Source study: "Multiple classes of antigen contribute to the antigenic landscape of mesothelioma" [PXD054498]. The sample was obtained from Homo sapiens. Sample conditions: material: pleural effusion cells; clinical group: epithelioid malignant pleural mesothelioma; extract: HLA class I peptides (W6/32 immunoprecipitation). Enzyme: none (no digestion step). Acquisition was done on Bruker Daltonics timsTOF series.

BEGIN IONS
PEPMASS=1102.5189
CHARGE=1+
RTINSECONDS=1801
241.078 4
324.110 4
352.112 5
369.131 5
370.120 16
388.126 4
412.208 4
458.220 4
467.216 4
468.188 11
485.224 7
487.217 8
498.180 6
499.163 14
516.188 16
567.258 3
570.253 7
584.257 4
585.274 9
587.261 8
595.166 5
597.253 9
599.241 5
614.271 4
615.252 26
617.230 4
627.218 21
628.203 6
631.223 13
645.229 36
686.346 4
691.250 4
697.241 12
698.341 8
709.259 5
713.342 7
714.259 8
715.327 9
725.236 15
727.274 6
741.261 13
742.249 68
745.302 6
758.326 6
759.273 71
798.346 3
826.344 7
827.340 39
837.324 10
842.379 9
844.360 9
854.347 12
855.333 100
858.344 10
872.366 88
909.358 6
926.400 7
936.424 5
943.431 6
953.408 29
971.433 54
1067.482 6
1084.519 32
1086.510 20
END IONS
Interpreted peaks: 516.188 = b4, 645.229 = b5 +E, 759.273 = b6 +N, 872.366 = b7 +I, 971.433 = b8 +V, 498.180 = b4-H2O, 499.163 = b4-NH3, 627.218 = b5-H2O, 628.203 = b5-NH3, 741.261 = b6-H2O, 742.249 = b6-NH3, 854.347 = b7-H2O, 855.333 = b7-NH3, 953.408 = b8-H2O, 617.230 = a5, 844.360 = a7, 943.431 = a8, 1084.519 = prec-H2O, 370.120 = internal-EEE-H2O, 388.126 = internal-EEE
Peptide matches:
- QEEEENIVL [99%]
Mods: none
Elemental formula: C46H75N11O20
Backbone bonds with an ion: 5 of 8
Source protein: Golgin subfamily B member 1 (GOLGB1, Q14789)
Position in protein: 2419-2427
Order taken from the database: Q1-E4